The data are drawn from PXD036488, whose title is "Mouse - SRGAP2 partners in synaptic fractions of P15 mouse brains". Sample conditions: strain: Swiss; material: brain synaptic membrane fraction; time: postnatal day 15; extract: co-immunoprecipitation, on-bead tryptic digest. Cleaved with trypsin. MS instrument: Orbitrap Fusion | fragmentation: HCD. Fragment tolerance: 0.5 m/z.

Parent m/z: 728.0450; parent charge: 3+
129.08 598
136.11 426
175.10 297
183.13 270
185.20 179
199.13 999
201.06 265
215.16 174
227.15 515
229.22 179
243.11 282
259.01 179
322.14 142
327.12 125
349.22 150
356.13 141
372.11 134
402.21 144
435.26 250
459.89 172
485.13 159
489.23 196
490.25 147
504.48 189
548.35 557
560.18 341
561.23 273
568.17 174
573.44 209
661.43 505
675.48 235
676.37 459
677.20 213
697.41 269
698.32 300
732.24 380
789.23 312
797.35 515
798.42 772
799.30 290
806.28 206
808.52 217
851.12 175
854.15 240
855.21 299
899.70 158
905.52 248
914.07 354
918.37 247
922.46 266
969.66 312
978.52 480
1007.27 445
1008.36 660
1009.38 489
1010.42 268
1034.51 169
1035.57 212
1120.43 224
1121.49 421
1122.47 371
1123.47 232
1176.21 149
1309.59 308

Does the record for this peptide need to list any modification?
No.

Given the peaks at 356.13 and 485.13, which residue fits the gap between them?
The gap comes to 129.00. The residue that fits is glutamate (E), residue mass 129.04.

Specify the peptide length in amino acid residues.
18 amino acid residues.

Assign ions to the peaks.
175.10 is y1, 322.14 is y2, 435.26 is y3, 548.35 is y4, 661.43 is y5, 808.52 is y6, 922.46 is y7, 1309.59 is y11, 914.07 is y15++, 978.52 is y16++, 227.15 is b2, 356.13 is b3, 485.13 is b4, 199.13 is a2

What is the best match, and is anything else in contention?
#1 ILEEMEKSDANNFLILFR, 0.99

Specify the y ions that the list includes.
y1, y2, y3, y4, y5, y6, y7, y11, y15 and y16.

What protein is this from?
Calmodulin-regulated spectrin-associated protein 2 (Camsap2, Q8C1B1), residues 1358 to 1375.

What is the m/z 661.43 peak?
The ion at m/z 661.43 is y5, corresponding to the last 5 residues (LILFR), charge 1+.